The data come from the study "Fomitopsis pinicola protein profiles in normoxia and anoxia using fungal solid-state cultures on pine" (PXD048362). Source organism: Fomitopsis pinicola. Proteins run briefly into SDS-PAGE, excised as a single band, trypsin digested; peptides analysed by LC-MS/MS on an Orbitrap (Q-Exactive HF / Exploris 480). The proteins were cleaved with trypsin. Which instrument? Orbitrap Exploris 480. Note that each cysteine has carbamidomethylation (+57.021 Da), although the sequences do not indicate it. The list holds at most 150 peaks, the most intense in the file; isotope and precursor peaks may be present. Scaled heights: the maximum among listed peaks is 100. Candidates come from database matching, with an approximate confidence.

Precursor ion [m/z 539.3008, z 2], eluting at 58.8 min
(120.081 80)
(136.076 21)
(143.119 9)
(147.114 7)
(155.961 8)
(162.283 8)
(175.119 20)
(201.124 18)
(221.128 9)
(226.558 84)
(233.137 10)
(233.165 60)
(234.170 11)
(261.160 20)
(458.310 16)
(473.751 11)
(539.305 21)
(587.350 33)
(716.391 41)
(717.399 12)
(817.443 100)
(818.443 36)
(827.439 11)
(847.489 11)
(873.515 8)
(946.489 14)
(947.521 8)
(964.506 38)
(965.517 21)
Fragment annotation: 175.119 -> y1 | 458.310 -> y4 | 587.350 -> y5 | 716.391 -> y6 | 817.443 -> y7 | 964.506 -> y8 | 261.160 -> b2 | 946.489 -> y8-H2O | 473.751 -> y8-H2O^2+ | 233.165 -> a2 | 120.081 -> imm. F | 234.170 -> a2 13C | 717.399 -> y6 13C | 818.443 -> y7 13C | 965.517 -> y8 13C
Best hit: IFTEEGLLR (0.85); or IFTEEGILR (0.10)
Modifications: none
Monoisotopic mass: 1076.5866 Da
Error: +0.4 ppm
Matched intensity: 69%
Backbone bonds with an ion: 6 of 8
Residues the ladder does not order: G6-L8